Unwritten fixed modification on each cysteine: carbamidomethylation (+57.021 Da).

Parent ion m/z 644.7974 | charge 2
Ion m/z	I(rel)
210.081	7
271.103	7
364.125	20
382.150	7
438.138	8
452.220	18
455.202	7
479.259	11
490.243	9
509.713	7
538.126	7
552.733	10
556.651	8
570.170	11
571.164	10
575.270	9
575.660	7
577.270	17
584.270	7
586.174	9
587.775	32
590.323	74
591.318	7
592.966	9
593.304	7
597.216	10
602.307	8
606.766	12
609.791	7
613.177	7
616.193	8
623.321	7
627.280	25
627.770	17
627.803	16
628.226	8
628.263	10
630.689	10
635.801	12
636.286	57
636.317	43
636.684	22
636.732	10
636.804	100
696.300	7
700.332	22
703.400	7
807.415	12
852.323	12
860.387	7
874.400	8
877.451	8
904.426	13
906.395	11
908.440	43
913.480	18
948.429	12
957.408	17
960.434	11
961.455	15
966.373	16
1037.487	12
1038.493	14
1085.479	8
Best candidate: NHETDVNFQGK
Estimated probability: 99%
Elemental formula: C54H81N17O20
Bonds covered: 9 of 10
Taxon: Homo sapiens
Neutral mass: 1287.580 Da
What each peak is: 479.259 y(4), 593.304 y(5), 807.415 y(7), 908.440 y(8), 1037.487 y(9), 587.775 y(10)++, 597.216 b(5), 696.300 b(6), 957.408 b(8), 1085.479 b(9), 364.125 b(3)-NH3, 635.801 p-H2O++, 636.286 p-NH3++, 1038.493 y(9) isotope

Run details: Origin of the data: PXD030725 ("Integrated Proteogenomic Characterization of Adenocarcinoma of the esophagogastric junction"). Material from Homo sapiens was analysed. Sample conditions: material: esophagogastric junction tissue. The digest was prepared with trypsin. Mass spectrometer: autoflex.